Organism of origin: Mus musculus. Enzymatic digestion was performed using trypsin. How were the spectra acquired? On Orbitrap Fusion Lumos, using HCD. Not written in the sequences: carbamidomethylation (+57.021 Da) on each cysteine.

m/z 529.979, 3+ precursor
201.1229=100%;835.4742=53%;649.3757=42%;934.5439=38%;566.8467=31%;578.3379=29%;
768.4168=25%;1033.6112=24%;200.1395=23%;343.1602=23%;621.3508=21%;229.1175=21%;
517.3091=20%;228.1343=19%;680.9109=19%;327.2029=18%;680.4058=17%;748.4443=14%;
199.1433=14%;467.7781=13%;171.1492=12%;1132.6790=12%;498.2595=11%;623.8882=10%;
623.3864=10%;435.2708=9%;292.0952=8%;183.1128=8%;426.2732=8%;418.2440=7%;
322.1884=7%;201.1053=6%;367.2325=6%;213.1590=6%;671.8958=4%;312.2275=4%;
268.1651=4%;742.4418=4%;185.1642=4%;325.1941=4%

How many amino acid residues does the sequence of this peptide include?
15 amino acid residues.

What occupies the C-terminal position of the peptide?
The residue is lysine (K).

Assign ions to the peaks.
578.3379 -> y5; 649.3757 -> y6 +A; 325.1941 -> y6 2+; 748.4443 -> y7 +V; 835.4742 -> y8 +S; 418.2440 -> y8 2+; 934.5439 -> y9 +V; 467.7781 -> y9 2+; 1033.6112 -> y10 +V; 517.3091 -> y10 2+; 1132.6790 -> y11 +V; 566.8467 -> y11 2+; 623.3864 -> y12 2+ +I; 680.4058 -> y13 2+ +N; 229.1175 -> b2 +DL; 343.1602 -> b3 +N; 671.8958 -> y13-NH3 2+; 201.1229 -> a2; 171.1492 -> int. VV-CO; 185.1642 -> int. IV-CO; 199.1433 -> int. VV; 200.1395 -> int. LN-CO; 213.1590 -> int. IV; 228.1343 -> int. LN; 312.2275 -> int. IVV; 327.2029 -> int. NIV; 426.2732 -> int. NIVV; 623.8882 -> y12 2+ isotope; 680.9109 -> y13 2+ isotope

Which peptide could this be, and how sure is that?
DLNIVVVSVAGAFRK (0.99)

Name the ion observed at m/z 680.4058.
Peak m/z 680.4058 -> y13 2+: the last 13 residues (NIVVVSVAGAFRK), charge 2+.

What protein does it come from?
Atlastin-2 (Atl2, Q6PA06), residues 91 to 105.